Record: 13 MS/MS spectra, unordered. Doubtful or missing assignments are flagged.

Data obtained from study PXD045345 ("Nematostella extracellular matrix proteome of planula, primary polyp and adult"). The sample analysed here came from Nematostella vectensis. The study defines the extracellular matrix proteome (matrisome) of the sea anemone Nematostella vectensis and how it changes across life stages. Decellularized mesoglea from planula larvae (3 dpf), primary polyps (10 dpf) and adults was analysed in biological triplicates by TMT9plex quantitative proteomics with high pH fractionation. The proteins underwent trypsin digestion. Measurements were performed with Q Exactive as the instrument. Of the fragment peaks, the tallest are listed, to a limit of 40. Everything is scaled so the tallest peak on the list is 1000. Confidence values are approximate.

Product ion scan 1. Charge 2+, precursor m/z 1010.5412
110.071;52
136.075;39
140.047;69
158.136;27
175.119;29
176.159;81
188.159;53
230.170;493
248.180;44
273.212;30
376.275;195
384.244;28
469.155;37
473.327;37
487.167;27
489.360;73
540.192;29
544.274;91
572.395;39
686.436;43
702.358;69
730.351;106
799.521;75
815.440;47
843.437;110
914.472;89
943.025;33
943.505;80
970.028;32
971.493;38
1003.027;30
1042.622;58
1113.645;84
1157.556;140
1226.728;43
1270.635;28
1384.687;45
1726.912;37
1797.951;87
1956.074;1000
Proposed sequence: [+229.1629]-PGC[+57.0215]WIAGADINM[+15.9949]LK[+229.1629] - very high
PTMs: a TMT 6/10/11-plex tag on the N-terminus, carbamidomethylation on C3, oxidation on M12 and a TMT 6/10/11-plex tag on K14 | Precursor mass error: -0.4 ppm
Interpreted peaks:
  376.275 y1
  489.360 y2
  384.244 b2
  544.274 b3
  730.351 b4
  843.437 b5
  914.472 b6
  971.493 b7
  1157.556 b9
  1270.635 b10
  1384.687 b11
  572.395 y3-CH4SO
  686.436 y4-CH4SO
  799.521 y5-CH4SO
  1113.645 y9-CH4SO
  1226.728 y10-CH4SO
  702.358 a4
  815.440 a5
  943.505 a7
  230.170 intact tag

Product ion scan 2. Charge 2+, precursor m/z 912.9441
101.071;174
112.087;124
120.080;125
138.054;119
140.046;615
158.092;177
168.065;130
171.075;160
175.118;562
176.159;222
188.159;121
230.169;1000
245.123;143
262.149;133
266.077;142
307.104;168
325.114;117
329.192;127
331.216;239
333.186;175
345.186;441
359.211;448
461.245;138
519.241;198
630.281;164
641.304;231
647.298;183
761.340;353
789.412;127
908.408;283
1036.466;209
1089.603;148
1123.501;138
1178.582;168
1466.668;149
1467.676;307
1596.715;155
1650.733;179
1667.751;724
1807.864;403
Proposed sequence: [+229.1629]-EC[+57.0215]QNFQSQASRLQ - very high
PTMs: a TMT 6/10/11-plex tag on the N-terminus and carbamidomethylation on C2 | Precursor mass error: -2.8 ppm | Species: Nematostella vectensis
Interpreted peaks:
  789.412 y7
  1178.582 y10
  1466.668 y12
  359.211 b1
  519.241 b2
  647.298 b3
  761.340 b4
  908.408 b5
  1036.466 b6
  1123.501 b7
  331.216 a1
  101.071 Imm-Q
  112.087 Imm-R-NH3
  120.080 Imm-F
  230.169 intact tag

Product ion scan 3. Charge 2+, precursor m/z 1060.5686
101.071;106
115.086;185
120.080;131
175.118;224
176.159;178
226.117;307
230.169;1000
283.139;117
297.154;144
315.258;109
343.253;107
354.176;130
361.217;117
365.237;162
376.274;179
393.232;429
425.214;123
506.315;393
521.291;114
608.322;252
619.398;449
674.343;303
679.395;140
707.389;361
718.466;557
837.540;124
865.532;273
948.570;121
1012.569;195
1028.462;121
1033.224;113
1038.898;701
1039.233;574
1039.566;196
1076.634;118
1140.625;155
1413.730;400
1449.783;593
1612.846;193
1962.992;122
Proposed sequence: [+229.1629]-YQSVPGQAVSYMFGK[+229.1629] - low
Interpreted peaks:
  376.274 y1
  1413.730 y11
  393.232 b1
  521.291 b2
  608.322 b3
  707.389 b4
  365.237 a1
  679.395 a4
  101.071 Imm-Q
  120.080 Imm-F
  230.169 intact tag

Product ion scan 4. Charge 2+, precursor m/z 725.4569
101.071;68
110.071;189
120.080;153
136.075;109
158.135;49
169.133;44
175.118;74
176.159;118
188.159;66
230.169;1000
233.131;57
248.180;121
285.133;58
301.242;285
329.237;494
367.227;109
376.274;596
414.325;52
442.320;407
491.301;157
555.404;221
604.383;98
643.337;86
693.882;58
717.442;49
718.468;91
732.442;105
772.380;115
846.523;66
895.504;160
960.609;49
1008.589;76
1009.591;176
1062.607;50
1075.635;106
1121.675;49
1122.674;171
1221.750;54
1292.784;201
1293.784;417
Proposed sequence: [+229.1629]-VLLLESW[+3.9949]K[+229.1629] - moderate; or [+229.1629]-VLLHTGQLLAR - very low
Different peptides fit this precursor.
Interpreted peaks (top candidate):
  376.274 y1
  895.504 y5
  1008.589 y6
  1121.675 y7
  329.237 b1
  442.320 b2
  555.404 b3
  301.242 a1
  414.325 a2
  230.169 intact tag

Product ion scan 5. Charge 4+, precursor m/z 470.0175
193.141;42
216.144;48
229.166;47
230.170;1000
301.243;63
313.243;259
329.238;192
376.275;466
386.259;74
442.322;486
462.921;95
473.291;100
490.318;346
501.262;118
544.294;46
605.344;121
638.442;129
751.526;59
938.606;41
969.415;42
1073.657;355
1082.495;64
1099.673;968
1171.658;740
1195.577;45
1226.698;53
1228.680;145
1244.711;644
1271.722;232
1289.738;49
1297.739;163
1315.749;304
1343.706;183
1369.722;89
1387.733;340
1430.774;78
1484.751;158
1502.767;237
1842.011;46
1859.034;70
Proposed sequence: [+229.1629]-VIPVLIGPDTDNK[+229.1629] with a calcium ion in place of two protons (+37.947 Da); the site is not settled - high
Species: Nematostella vectensis
Interpreted peaks:
  376.275 y1
  490.318 y2
  605.344 y3
  329.238 b1
  442.322 b2
  638.442 b4
  751.526 b5
  1171.658 b9
  1387.733 b11
  473.291 y2-NH3
  1369.722 b11-H2O
  1484.751 b12-NH3
  301.243 a1
  230.170 intact tag

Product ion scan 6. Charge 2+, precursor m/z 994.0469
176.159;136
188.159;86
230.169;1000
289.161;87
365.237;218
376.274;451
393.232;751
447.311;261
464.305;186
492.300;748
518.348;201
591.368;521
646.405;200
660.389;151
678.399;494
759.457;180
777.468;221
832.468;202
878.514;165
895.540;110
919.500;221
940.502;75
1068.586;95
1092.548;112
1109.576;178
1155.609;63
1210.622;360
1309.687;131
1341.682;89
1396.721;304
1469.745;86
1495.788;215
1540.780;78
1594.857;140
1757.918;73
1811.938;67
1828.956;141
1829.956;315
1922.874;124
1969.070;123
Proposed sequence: [+229.1629]-YVVSVTW[+3.9949]SGEQAAK[+229.1629] - high
PTMs: a TMT 6/10/11-plex tag on the N-terminus, oxidation to kynurenine on W7 and a TMT 6/10/11-plex tag on K14 | Precursor mass error: -1.8 ppm | Species: Nematostella vectensis
Interpreted peaks:
  376.274 y1
  447.311 y2
  518.348 y3
  646.405 y4
  832.468 y6
  919.500 y7
  1109.576 y8
  1210.622 y9
  1309.687 y10
  1396.721 y11
  1495.788 y12
  1594.857 y13
  393.232 b1
  492.300 b2
  591.368 b3
  678.399 b4
  777.468 b5
  878.514 b6
  1068.586 b7
  1341.682 b10
  1469.745 b11
  1540.780 b12
  1092.548 y8-NH3
  660.389 b4-H2O
  759.457 b5-H2O
  365.237 a1
  464.305 a2
  230.169 intact tag

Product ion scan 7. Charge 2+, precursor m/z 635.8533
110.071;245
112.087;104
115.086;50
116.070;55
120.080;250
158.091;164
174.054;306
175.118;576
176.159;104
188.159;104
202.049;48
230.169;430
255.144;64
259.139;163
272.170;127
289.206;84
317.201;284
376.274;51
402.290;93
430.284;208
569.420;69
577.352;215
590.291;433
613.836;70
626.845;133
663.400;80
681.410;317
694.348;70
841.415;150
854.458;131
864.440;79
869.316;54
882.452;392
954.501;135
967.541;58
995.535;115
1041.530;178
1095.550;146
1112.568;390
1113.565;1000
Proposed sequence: [+229.1629]-SIFSW[+31.9898]LTR - high
PTMs: a TMT 6/10/11-plex tag on the N-terminus and dioxidation on W5 | Precursor mass error: +0.0 ppm | Species: Nematostella vectensis
Interpreted peaks:
  175.118 y1
  694.348 y5
  841.415 y6
  954.501 y7
  317.201 b1
  430.284 b2
  577.352 b3
  882.452 b5
  995.535 b6
  158.091 y1-NH3
  259.139 y2-NH3
  590.291 y4-NH3
  864.440 b5-H2O
  289.206 a1
  402.290 a2
  854.458 a5
  967.541 a6
  626.845 parent-H2O(2+)
  112.087 Imm-R-NH3
  120.080 Imm-F
  230.169 intact tag

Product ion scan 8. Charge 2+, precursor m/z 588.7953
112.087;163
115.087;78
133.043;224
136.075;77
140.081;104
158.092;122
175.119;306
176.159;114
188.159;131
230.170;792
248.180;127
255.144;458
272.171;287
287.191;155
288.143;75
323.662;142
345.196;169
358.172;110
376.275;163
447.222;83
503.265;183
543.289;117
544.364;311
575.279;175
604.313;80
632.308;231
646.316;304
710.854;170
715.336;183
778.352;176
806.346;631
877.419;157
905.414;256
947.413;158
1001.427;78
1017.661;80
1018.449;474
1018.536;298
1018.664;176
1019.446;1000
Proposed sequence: [+229.1629]-GC[+57.0215]QAC[+57.0215]VPR - very high
PTMs: a TMT 6/10/11-plex tag on the N-terminus, carbamidomethylation on C2 and carbamidomethylation on C5 | Precursor mass error: +1.5 ppm
Interpreted peaks:
  175.119 y1
  272.171 y2
  287.191 b1
  447.222 b2
  575.279 b3
  646.316 b4
  806.346 b5
  905.414 b6
  158.092 y1-NH3
  255.144 y2-NH3
  778.352 a5
  877.419 a6
  112.087 Imm-R-NH3
  133.043 Imm-C(cam)
  230.170 intact tag

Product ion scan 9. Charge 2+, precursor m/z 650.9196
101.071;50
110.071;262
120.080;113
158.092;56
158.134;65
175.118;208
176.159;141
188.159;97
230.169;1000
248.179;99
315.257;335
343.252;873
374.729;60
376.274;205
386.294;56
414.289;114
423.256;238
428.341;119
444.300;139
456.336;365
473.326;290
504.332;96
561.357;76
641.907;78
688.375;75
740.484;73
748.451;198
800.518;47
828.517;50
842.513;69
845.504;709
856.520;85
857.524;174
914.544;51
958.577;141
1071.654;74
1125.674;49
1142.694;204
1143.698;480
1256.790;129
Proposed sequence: [+229.1629]-LIPPFQK[+229.1629] - moderate
Interpreted peaks:
  376.274 y1
  504.332 y2
  748.451 y4
  374.729 y4(2+)
  845.504 y5
  423.256 y5(2+)
  343.252 b1
  456.336 b2
  315.257 a1
  428.341 a2
  101.071 Imm-Q
  120.080 Imm-F
  230.169 intact tag

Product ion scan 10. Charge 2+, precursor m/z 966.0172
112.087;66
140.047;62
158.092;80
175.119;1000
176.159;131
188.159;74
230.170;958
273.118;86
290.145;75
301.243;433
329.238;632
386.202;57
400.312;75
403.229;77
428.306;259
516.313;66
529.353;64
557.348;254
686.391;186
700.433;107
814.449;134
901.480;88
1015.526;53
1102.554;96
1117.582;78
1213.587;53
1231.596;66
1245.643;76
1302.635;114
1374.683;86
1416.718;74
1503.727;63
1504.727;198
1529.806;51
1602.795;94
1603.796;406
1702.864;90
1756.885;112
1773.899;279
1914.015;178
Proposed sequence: [+229.1629]-VVEEQSNSEALLLDR - moderate
Interpreted peaks:
  175.119 y1
  290.145 y2
  403.229 y3
  516.313 y4
  700.433 y6
  1117.582 y10
  1245.643 y11
  1374.683 y12
  1503.727 y13
  1602.795 y14
  329.238 b1
  428.306 b2
  557.348 b3
  686.391 b4
  814.449 b5
  901.480 b6
  1015.526 b7
  1102.554 b8
  1231.596 b9
  1302.635 b10
  158.092 y1-NH3
  273.118 y2-NH3
  386.202 y3-NH3
  1213.587 b9-H2O
  301.243 a1
  400.312 a2
  529.353 a3
  112.087 Imm-R-NH3
  230.170 intact tag

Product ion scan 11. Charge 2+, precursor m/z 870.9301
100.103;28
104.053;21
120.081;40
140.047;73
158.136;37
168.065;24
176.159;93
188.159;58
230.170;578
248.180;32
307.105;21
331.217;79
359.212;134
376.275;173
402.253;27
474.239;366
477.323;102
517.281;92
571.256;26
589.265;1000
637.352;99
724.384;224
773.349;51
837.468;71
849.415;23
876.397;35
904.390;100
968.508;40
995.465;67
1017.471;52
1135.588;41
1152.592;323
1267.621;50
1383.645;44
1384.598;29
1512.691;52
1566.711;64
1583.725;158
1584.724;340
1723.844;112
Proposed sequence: [+229.1629]-EDDPSMISC[+57.0215]TK[+229.1629] - very high
PTMs: a TMT 6/10/11-plex tag on the N-terminus, carbamidomethylation on C9 and a TMT 6/10/11-plex tag on K11 | Precursor mass error: -1.1 ppm | Species: Nematostella vectensis
Interpreted peaks:
  376.275 y1
  477.323 y2
  637.352 y3
  724.384 y4
  837.468 y5
  968.508 y6
  1152.592 y8
  1267.621 y9
  359.212 b1
  474.239 b2
  589.265 b3
  773.349 b5
  904.390 b6
  1017.471 b7
  571.256 b3-H2O
  331.217 a1
  876.397 a6
  104.053 Imm-M
  230.170 intact tag

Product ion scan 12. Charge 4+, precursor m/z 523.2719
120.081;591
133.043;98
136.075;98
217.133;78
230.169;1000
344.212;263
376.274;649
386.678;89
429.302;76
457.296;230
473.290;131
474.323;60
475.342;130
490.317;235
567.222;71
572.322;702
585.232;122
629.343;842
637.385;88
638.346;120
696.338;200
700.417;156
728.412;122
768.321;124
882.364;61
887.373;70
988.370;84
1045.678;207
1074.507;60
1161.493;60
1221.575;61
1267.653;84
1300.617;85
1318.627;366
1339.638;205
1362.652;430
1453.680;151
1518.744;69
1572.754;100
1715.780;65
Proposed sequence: [+229.1629]-NLDGVPFTLDNFNK[+229.1629] with a calcium ion in place of two protons (+37.947 Da) (unlocalised) - high
Species: Nematostella vectensis
Interpreted peaks:
  376.274 y1
  490.317 y2
  637.385 y3
  1362.652 y9
  1518.744 y11
  344.212 b1
  457.296 b2
  572.322 b3
  629.343 b4
  728.412 b5
  1339.638 b10
  1453.680 b11
  473.290 y2-NH3
  887.373 y5-NH3
  429.302 a2
  700.417 a5
  120.081 Imm-F
  230.169 intact tag

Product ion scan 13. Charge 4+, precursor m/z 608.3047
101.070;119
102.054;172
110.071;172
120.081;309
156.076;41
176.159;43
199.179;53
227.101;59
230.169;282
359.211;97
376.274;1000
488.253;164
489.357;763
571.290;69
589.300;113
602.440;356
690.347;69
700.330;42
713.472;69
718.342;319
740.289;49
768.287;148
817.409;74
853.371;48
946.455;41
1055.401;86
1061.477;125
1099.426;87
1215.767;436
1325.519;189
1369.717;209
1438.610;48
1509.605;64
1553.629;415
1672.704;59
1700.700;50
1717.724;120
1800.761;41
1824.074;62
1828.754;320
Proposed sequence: [+229.1629]-EETEVEDPEIDFQLIK[+229.1629] with a calcium ion in place of two protons (+37.947 Da); the site is not settled - high
Species: Nematostella vectensis
Interpreted peaks:
  376.274 y1
  489.357 y2
  602.440 y3
  1369.717 y9
  359.211 b1
  488.253 b2
  589.300 b3
  718.342 b4
  817.409 b5
  946.455 b6
  1061.477 b7
  1325.519 b9
  1438.610 b10
  1553.629 b11
  1700.700 b12
  1828.754 b13
  713.472 y4-NH3
  571.290 b3-H2O
  700.330 b4-H2O
  690.347 a4
  1672.704 a12
  1800.761 a13
  768.287 internal-PE[+37.9469]IDFQ
  101.070 Imm-Q
  102.054 Imm-E
  120.081 Imm-F
  230.169 intact tag